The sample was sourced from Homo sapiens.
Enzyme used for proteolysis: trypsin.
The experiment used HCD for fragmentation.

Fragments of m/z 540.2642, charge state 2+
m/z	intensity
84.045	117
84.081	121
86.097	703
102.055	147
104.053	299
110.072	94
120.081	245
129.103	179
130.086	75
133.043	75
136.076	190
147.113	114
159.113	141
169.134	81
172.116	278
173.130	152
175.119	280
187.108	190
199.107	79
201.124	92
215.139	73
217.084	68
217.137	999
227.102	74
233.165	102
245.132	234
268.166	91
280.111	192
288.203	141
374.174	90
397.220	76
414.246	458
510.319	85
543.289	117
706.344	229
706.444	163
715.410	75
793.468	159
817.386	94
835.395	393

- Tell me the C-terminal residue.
  That is arginine (R).

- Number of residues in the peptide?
  Length: 9 residues.

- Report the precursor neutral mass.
  Using (m/z − 1.00728) × 2, the mass is 1078.514 Da.

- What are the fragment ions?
  175.119 [y1 +R], 414.246 [y4 +PAA], 543.289 [y5 +E], 835.395 [y7 +EY], 245.132 [b2 +ML], 374.174 [b3 +E], 397.220 [y4-NH3], 817.386 [y7-H2O], 217.137 [a2], 199.107 [int. EP-CO], 227.102 [int. EP], 84.045 [imm(E-H2O)], 86.097 [imm(L/I)], 102.055 [imm(E)], 104.053 [imm(M)], 136.076 [imm(Y)]

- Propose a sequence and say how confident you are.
  MLEYEPAAR (near certain)